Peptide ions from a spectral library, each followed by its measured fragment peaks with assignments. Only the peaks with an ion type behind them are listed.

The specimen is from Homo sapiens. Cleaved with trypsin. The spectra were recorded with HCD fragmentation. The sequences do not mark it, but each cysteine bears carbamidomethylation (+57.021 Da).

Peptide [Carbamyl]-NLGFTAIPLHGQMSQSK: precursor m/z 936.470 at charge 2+
120.081;13 = F immonium
129.102;11 = y1-H2O
130.086;4 = y1-NH3
147.112;11 = y1
158.055;12 = b1
271.137;13 = b2
328.161;38 = b3
475.226;13 = b4
556.775;8 = y10++
558.266;22 = b5-H2O
629.299;26 = b6-H2O
664.320;4 = PLHGQM internal
765.350;13 = y7
902.410;16 = y8
1094.528;8 = y10-H2O
1112.546;100 = y10
1225.624;13 = y11
1296.658;14 = y12
1397.703;11 = y13
Reliability: secure, 99%

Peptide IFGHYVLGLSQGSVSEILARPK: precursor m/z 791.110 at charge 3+
120.081;59 = F immonium
129.102;40 = y1-H2O
130.086;14 = y1-NH3
136.075;41 = Y immonium
147.112;27 = y1
173.128;25 = LS-CO internal
201.123;19 = LS internal
216.096;21 = SQ internal
233.164;17 = a2
244.165;23 = y2
261.158;14 = b2
427.243;16 = a4
455.239;19 = b4
471.303;32 = y4
584.384;49 = y5
590.306;14 = a5
618.304;20 = b5
697.470;43 = y6
717.371;27 = b6
785.424;14 = p-NH3+++
826.519;32 = y7
827.975;18 = y16++
830.451;28 = b7
887.479;44 = b8
913.547;100 = y8
959.036;19 = y18++
1000.555;40 = b9
1012.616;12 = y9
1069.583;11 = b10-H2O
1087.586;14 = b10
1099.641;15 = y10
1156.671;51 = y11
1371.747;14 = y13
Reliability: secure, 99%

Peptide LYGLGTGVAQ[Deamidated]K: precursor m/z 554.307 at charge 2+
129.103;9 = y1-H2O
130.087;3 = y1-NH3
136.076;56 = Y immonium
147.113;6 = y1
221.093;2 = YG internal
249.160;92 = a2
277.155;33 = b2
334.177;32 = b3
347.193;11 = y3
419.266;9 = a4
447.263;2 = b4
503.285;3 = y5
587.324;2 = b6-H2O
604.338;5 = y6
643.346;2 = y7-H2O
661.353;45 = y7
774.439;8 = y8
813.455;6 = y9-H2O
831.460;100 = y9
994.525;9 = y10
Reliability: secure, 99%

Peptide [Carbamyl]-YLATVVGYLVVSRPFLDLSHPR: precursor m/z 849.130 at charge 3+
120.081;13 = F immonium
136.075;23 = Y immonium
175.120;4 = y1
179.081;30 = a1
201.124;4 = TV internal
207.076;45 = b1
320.159;51 = b2
391.196;29 = b3
474.233;48 = b4-H2O
492.244;12 = b4
573.303;26 = b5-H2O
609.346;24 = y5
712.391;4 = y12++
761.924;14 = y13++
818.469;17 = y14++
899.998;21 = y15++
928.510;92 = y16++
978.042;100 = y17++
1027.583;35 = y18++
1078.103;61 = y19++
1081.569;15 = y9
1104.600;5 = b10-H2O
1113.623;51 = y20++
1170.164;15 = y21++
Reliability: secure, 99%